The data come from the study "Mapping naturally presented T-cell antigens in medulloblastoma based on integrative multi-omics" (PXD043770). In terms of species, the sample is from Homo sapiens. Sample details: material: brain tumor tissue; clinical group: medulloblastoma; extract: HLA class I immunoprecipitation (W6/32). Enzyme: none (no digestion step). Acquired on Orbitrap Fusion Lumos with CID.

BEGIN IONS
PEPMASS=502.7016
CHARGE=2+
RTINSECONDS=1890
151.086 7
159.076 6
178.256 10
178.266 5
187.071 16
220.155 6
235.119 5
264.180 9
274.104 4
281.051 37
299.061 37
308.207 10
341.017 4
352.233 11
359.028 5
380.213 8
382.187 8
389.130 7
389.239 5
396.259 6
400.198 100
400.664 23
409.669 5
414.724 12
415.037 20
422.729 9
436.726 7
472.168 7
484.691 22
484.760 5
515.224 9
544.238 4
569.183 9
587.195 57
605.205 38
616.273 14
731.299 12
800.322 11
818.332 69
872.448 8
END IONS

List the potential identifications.
GESDTDPHF
Certainty: confident, 99%

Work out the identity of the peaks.
a2 at 159.076; b2 at 187.071; int. PH at 235.119; b3 at 274.104; y3-18 at 382.187; b4 at 389.130; y3 at 400.198; y7-18^2 at 400.664; y7^2 at 409.669; b5-18 at 472.168; y4 at 515.224; b6-18 at 587.195; b6 at 605.205; y5 at 616.273; y6 at 731.299; y7-18 at 800.322; y7 at 818.332

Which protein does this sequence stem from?
Talin-1 (TLN1, Q9Y490), residues 656 to 664.

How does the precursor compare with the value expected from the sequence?
Taking 502.7014 as the calculated m/z, the error equals +0.3 ppm.

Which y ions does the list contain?
y3, y4, y5, y6 and y7.